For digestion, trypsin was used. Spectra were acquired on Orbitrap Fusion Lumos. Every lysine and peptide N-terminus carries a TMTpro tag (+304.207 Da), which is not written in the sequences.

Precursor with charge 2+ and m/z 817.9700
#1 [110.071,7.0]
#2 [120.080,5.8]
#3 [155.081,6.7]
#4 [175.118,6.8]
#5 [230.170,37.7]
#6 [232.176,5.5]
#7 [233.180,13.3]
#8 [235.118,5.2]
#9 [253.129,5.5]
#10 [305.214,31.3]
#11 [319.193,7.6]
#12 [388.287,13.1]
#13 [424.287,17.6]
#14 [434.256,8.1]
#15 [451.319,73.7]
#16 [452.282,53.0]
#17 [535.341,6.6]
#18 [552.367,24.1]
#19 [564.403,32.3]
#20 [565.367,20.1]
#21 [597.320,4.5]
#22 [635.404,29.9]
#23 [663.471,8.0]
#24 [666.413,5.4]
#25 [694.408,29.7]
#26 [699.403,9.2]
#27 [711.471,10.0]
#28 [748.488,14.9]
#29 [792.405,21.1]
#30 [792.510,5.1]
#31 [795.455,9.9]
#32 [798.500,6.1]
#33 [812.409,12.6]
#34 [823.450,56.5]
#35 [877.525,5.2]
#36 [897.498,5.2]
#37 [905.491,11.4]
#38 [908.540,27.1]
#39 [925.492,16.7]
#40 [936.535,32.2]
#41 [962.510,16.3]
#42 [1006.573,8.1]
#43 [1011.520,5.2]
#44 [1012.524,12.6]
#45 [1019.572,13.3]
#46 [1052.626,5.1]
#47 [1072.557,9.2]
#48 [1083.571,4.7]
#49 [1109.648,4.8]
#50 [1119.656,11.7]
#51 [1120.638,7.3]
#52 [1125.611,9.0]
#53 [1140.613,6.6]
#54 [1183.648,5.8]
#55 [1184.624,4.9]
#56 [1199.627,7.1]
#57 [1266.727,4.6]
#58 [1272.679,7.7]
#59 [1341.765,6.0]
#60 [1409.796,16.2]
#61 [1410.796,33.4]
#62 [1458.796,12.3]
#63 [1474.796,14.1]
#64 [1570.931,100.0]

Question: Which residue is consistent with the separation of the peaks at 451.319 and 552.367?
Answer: A difference of 101.048 is observed; it matches threonine (T), residue mass 101.048.

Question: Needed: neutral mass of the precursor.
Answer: 1633.925 Da, obtained as 2 × (m/z − 1.00728).

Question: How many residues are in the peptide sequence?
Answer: It contains 8 residues.

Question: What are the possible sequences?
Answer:
  FLEEIM[+15.9949]TK | 0.99

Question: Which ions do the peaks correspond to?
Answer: 120.08 is immonium F | 305.21 is tag ion | 424.29 is a1 | 451.32 is y1 | 452.28 is b1 | 535.34 is y2-NH3 | 552.37 is y2 | 565.37 is b2 | 635.40 is y3-CH4SO | 666.41 is a3 | 694.41 is b3 | 699.40 is y3 | 748.49 is y4-CH4SO | 795.46 is y4-NH3 | 823.45 is b4 | 877.53 is y5-CH4SO | 908.54 is a5 | 936.54 is b5 | 1006.57 is y6-CH4SO | 1019.57 is b6-CH4SO | 1083.57 is b6 | 1119.66 is y7-CH4SO | 1183.65 is y7 | 1184.62 is b7